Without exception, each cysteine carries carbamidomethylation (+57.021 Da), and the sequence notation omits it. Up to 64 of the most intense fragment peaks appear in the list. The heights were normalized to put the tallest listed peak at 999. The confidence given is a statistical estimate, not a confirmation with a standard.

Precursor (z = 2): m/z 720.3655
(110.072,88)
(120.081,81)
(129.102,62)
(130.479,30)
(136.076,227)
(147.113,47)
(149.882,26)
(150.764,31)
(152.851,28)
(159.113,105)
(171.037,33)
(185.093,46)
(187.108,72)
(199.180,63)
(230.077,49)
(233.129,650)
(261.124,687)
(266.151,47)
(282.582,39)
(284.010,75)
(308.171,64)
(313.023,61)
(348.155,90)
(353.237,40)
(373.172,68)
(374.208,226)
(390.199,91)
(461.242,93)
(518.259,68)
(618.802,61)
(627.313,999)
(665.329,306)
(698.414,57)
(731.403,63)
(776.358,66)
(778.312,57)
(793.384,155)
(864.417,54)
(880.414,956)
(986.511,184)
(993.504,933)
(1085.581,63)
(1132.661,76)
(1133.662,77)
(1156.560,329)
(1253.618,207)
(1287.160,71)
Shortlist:
#1 VSPYLSQFQQDK (99%)
Elemental formula: C65H98N16O21 | Calculated mass: 1438.7092 Da | Error: +5.0 ppm | Explained intensity: 83% | Backbone bonds with an ion: 9 of 11 | Order not fixed by the main ion series: V1-S2, Q10-D11
Assignments: 627.313 = y_10^2, 880.414 = y_7, 993.504 = y_8, 261.124 = PY internal, 233.129 = PY-CO internal, 1156.560 = y_9, 665.329 = y_5, 136.076 = imm. Y, 374.208 = PYL internal, 1253.618 = y_10, 793.384 = y_6, 159.113 = a_2, 461.242 = SPYL internal, 390.199 = y_3, 348.155 = SPY internal, 120.081 = imm. F, 187.108 = b_2, 373.172 = y_3-NH3, 518.259 = y_4, 776.358 = y_6-NH3, 129.102 = y_1-H2O, 618.802 = y_10-NH3^2, 266.151 = b_3-H2O, 147.113 = y_1, 185.093 = SP internal

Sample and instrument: Material from Homo sapiens was analysed. Digestion was done with trypsin. Which fragmentation method? HCD.